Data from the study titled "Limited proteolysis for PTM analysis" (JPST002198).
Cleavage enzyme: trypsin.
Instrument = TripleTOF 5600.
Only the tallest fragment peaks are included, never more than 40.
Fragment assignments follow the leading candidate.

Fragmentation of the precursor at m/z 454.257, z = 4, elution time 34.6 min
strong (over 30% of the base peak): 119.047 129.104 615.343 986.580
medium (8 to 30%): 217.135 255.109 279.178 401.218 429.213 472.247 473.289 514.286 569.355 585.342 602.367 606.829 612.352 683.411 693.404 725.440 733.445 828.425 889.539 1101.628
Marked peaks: {"889.539": "y_7+", "986.580": "y_8+", "1101.628": "y_9+", "615.343": "y_10++", "472.247": "b_5+", "585.342": "b_6+", "828.425": "b_8+", "612.352": "y_5-NH3+", "725.440": "y_6-NH3+", "606.829": "y_10-NH3++", "401.218": "int KGQS"}
Peptide call: AKGQSLQDPFLNALRR
Conf.: 90%
Mods: none | Formula: C79H132N26O23 | Monoisotopic mass: 1812.9959 Da | Intensity explained: 56% | Cleavages seen: 5 of 15 | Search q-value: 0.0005 | Species: Escherichia coli | Neutral mass: 1812.999 Da